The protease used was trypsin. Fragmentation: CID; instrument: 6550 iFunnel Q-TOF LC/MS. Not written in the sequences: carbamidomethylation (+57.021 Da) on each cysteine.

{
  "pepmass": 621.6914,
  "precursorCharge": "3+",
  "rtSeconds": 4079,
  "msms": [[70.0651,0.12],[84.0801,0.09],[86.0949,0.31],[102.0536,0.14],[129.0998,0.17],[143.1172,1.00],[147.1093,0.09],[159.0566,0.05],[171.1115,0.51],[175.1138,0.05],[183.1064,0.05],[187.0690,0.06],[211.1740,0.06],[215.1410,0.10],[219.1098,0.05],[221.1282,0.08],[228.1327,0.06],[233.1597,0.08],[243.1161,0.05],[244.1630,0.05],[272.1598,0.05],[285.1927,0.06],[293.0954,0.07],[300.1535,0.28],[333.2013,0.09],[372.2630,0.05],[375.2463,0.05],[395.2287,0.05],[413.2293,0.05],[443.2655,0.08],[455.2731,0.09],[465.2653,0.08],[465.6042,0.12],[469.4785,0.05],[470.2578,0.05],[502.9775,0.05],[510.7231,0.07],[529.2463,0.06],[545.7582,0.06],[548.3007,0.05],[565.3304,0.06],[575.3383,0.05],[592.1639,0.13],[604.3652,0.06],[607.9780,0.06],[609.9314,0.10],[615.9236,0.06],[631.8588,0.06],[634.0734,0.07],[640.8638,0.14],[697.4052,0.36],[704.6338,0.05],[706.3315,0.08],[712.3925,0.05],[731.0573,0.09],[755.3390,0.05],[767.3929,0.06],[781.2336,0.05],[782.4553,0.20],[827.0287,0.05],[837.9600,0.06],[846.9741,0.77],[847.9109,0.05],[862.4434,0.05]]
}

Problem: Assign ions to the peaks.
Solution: 147.11: y(1); 244.16: y(2); 372.26: y(3); 455.27: y(8)++; 640.86: y(11)++; 697.41: y(12)++; 782.46: y(14)++; 846.97: y(15)++; 171.11: b(2); 300.15: b(3); 470.26: b(5); 712.39: b(7); 129.10: y(1)-H2O; 631.86: y(11)-H2O++; 837.96: y(15)-H2O++; 565.33: b(6)-H2O; 143.12: a(2); 272.16: a(3); 187.07: EG internal; 228.13: NL internal; 70.07: imm(P); 84.08: imm(K-NH3); 86.09: imm(L/I); 102.05: imm(E)

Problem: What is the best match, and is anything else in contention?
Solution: GIEGIIEIENPNLVKPK
Match probability: 0.99
Lower-ranked matches: none in contention